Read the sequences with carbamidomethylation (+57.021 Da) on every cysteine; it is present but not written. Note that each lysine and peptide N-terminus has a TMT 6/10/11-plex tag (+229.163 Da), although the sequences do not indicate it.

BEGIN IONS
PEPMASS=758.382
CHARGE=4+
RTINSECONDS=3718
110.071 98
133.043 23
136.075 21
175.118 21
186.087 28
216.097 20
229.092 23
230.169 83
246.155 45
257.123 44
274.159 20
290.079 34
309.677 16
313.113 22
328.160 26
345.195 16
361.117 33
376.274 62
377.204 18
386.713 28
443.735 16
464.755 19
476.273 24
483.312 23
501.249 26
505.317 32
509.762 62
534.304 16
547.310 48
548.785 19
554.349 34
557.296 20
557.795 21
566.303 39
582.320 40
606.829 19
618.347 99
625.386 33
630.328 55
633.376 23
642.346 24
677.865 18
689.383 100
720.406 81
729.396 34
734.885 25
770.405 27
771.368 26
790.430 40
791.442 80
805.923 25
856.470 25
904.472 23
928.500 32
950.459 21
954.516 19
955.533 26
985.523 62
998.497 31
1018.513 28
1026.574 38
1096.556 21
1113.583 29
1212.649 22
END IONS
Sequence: M(+15.99)VAAATNNLCEAANAAVQGHASQEK
Probability correct: 0.99
Also possible: nothing close
Mods: oxidation on M1 | Bond coverage: 23 of 24 | Organism: Mus musculus | Observed mass: 3029.499 Da | Residues the ladder does not order: C10-E11
Assigned peaks: 110.071 Imm-H | 133.043 Imm-C(cam) | 186.087 internal AN | 216.097 internal TN | 229.092 internal NN | 230.169 cleaved tag | 257.123 internal AAN | 290.079 internal CE | 328.160 internal AANA | 361.117 internal CEA | 376.274 y1 | 377.204 b1 | 464.755 y6^2+ | 476.273 b2 | 483.312 b3-CH4SO | 505.317 y2 | 547.310 b3 | 548.785 y8-NH3^2+ | 554.349 b4-CH4SO | 557.296 y8^2+ | 557.795 y8^2+ iso1 | 606.829 y9^2+ | 618.347 b4 | 625.386 b5-CH4SO | 633.376 y3 | 642.346 y10^2+ | 677.865 y11^2+ | 689.383 b5 | 720.406 y4 | 734.885 y12^2+ | 770.405 y13^2+ | 790.430 b6 | 791.442 y5 | 805.923 y14^2+ | 904.472 b7 | 928.500 y6 | 950.459 y16^2+ | 954.516 b8-CH4SO | 985.523 y7 | 998.497 y17-NH3^2+ | 1018.513 b8 | 1096.556 y8-NH3 | 1113.583 y8 | 1212.649 y9

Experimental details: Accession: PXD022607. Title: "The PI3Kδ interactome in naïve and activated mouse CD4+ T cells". The biological source of the sample is Mus musculus. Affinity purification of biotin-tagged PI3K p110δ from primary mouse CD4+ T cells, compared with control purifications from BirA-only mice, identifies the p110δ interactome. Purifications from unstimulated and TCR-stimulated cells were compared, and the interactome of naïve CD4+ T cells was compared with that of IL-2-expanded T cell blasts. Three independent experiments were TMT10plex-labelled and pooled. Sample details: material: CD4+ T cell blasts; extract: streptavidin affinity purification; mixed: p110δ-AviTag vs control pull-down, unstimulated vs TCR-stimulated. For digestion, trypsin was used. The fragmentation method was HCD, and the measurements were made on Q Exactive Plus.